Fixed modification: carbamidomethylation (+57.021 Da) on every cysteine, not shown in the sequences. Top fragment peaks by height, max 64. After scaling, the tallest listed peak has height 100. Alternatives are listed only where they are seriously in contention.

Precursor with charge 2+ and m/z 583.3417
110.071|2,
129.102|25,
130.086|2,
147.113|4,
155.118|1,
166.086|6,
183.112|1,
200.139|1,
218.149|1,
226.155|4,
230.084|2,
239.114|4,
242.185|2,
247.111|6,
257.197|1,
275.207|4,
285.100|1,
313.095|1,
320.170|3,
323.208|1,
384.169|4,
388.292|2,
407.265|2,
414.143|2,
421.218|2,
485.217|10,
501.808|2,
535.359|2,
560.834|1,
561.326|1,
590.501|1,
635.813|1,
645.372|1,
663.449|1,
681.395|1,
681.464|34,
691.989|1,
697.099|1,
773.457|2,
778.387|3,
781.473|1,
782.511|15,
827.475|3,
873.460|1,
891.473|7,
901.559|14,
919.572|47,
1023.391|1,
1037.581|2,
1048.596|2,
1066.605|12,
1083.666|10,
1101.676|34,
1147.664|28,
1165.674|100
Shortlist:
1. VM(+15.99)HTPPVLKK (near certain, 99%)
PTMs: oxidation on M2
Formula: C53H92N14O13S
Calculated mass: 1164.6689 Da
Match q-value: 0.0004
Source protein: Proliferation marker protein Ki-67 (MKI67, P46013)
Order not shown by the fragments: P5-V7
Fragment matches:
147.11 y1
275.21 y2
388.29 y3
681.46 y6
782.51 y7
919.57 y8
1066.61 y9
247.11 b2
384.17 b3
485.22 b4
778.39 b7
891.47 b8
129.10 y1-H2O
130.09 y1-NH3
257.20 y2-H2O
901.56 y8-H2O
1048.60 y9-H2O
183.11 b2-CH4SO
320.17 b3-CH4SO
421.22 b4-CH4SO
827.48 b8-CH4SO
873.46 b8-H2O
1165.67 parent
407.27 int(PPVL)
535.36 int(PPVLK)
110.07 immonium H

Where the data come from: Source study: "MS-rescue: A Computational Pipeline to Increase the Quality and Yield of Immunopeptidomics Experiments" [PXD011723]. The origin of the sample is Homo sapiens. Detergent lysis, W6/32 anti-HLA class I immunoprecipitation, acid elution, reversed-phase prefractionation pooled into two fractions (odd/even), nano-UPLC-MS/MS on Orbitrap Fusion Lumos, unspecific cleavage, label-free. Keep in mind that nobody digested this sample with a protease before measuring it. The peptides were measured on Orbitrap Fusion Lumos.